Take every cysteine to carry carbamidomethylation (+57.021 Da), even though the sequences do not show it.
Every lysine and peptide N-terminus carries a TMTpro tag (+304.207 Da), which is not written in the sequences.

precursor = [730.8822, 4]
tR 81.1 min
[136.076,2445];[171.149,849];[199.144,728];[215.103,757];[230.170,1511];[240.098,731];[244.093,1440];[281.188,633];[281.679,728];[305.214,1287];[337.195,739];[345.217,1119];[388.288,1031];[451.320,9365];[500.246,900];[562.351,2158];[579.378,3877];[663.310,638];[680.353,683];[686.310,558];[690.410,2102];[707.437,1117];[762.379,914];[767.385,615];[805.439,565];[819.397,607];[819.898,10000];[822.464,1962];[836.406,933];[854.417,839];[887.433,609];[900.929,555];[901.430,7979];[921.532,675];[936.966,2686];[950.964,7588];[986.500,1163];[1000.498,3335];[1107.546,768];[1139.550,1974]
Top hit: SSGSGSSVADERVDYVVVDQQK
Match confidence: 99%
Close rivals: none in contention
Modified residues: only the fixed ones
Error: -2.5 ppm
Explained intensity: 84%
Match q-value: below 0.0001
Source protein: GRB2-associated-binding protein 1 (GAB1, Q13480)
Protein positions: 645-666
Order not shown by the fragments: S1-G5, V8-D10, E11-V13
Assigned peaks: Imm-Y = 136.08; int(VV-CO) = 171.15; int(VV) = 199.14; int(VD) = 215.10; int(DQ) = 244.09; y2-NH3 2+ = 281.68; whole tag = 305.21; y1 = 451.32; int(DERV) = 500.25; y2-NH3 = 562.35; y2 = 579.38; b5 = 680.35; y3-NH3 = 690.41; y3 = 707.44; b13 2+ = 762.38; b6 = 767.39; y4-NH3 = 805.44; b14 2+ = 819.90; y4 = 822.46; b7-H2O = 836.41; b7 = 854.42; b15 2+ = 901.43; y5 = 921.53; b16 2+ = 950.96; b17 2+ = 1000.50; b19 2+ = 1107.55; b10 = 1139.55

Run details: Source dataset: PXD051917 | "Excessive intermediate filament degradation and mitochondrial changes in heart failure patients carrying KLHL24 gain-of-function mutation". Source species: Homo sapiens. Digestion of the proteins employed trypsin. Spectra from Orbitrap Exploris 480, fragmentation method HCD.